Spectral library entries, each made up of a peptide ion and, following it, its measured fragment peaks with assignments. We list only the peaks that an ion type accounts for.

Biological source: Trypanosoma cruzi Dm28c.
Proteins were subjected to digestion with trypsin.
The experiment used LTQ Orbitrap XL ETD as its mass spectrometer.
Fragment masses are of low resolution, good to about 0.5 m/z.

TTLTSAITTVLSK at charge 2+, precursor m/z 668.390
234.14 126 y2
298.09 297 b3-H2O
347.25 187 y3
417.18 186 b4
428.25 160 y4-H2O
446.33 226 y4
486.30 165 b5-H2O
547.40 382 y5
558.53 381 y11-H2O++
567.58 228 y11++
630.34 104 y6-H2O
761.49 999 y7
762.52 339 y7 M+1
771.41 103 b8-H2O
815.53 703 y8-NH3
832.51 649 y8
833.58 132 y8 M+1
890.55 103 b9
919.54 875 y9
920.58 286 y9 M+1
1020.60 704 y10
1021.60 224 y10 M+1
1102.66 116 b11
1133.57 412 y11
1134.58 168 y11 M+1
Posterior probability: 0.99